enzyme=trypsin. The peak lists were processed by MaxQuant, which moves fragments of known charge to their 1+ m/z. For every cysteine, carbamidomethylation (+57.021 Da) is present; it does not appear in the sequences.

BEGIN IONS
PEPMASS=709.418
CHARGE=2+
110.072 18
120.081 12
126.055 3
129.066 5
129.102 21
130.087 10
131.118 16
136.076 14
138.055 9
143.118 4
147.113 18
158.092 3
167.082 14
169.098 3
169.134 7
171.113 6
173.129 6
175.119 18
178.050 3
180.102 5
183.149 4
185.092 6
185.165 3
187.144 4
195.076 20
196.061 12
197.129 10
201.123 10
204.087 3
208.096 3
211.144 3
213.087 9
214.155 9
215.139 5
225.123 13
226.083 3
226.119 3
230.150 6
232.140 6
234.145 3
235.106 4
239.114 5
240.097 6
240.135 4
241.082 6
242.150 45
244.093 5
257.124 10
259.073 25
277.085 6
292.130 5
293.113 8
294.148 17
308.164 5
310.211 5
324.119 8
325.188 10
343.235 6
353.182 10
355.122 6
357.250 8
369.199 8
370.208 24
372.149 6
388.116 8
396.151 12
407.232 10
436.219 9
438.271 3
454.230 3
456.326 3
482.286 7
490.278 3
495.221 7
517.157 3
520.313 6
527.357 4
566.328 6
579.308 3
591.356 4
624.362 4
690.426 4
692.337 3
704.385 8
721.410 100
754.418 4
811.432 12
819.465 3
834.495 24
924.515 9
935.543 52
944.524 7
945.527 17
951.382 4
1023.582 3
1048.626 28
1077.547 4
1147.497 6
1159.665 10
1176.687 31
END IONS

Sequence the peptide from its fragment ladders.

Precursor neutral mass is 1416.821 Da (m/z 709.418, charge state 2+).

Beginning at water plus a proton (19.018), read the y ions from the C-terminus:
y1 175.119: +156.101 = R
y2 232.140: +57.021 = G
y3 369.199: +137.059 = H
y4 482.286: +113.087 = L/I
y6 624.362: +142.076 = maybe A + A
y7 721.410: +97.048 = P
y8 834.495: +113.085 = L/I
y9 935.543: +101.048 = T
y10 1048.626: +113.083 = L/I
y11 1176.687: +128.061 = Q
Interval from the last y ion to the full peptide (MH+): 241.14 = maybe L/I + Q; order not shown

From the N-terminus, the b series, with one proton (1.007) as its origin:
b2 242.150: +241.143 = maybe L/I + Q; order not shown
b3 370.208: +128.058 = Q

Reading, N- to C-terminus: (241.143 Da)QLTLP(142.076 Da)LHGR (unresolved stretches are given as masses). Each L may be isoleucine.

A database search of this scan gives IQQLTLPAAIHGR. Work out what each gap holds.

241.143: IQ, 241.143 by calculation
142.076: AA, 142.074 by calculation
Its calculated mass is 1416.820 Da, and the precursor gives 1416.821.

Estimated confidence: 0.99
Fragment matches: 175.119 y1, 232.140 y2, 369.199 y3, 482.286 y4, 624.362 y6, 721.410 y7, 834.495 y8, 935.543 y9, 1048.626 y10, 1176.687 y11, 242.150 b2, 370.208 b3, 158.092 y1-NH3, 704.385 y7-NH3, 1159.665 y11-NH3, 225.123 b2-NH3, 353.182 b3-NH3, 566.328 b5-H2O, 214.155 a2, 169.098 int(PA), 183.149 int(LP-CO), 187.144 int(LT-CO), 197.129 int(LT-H2O), 211.144 int(LP), 215.139 int(LT), 240.135 int(PAA), 257.124 int(QQ), 490.278 int(PAAIH), 110.072 immonium H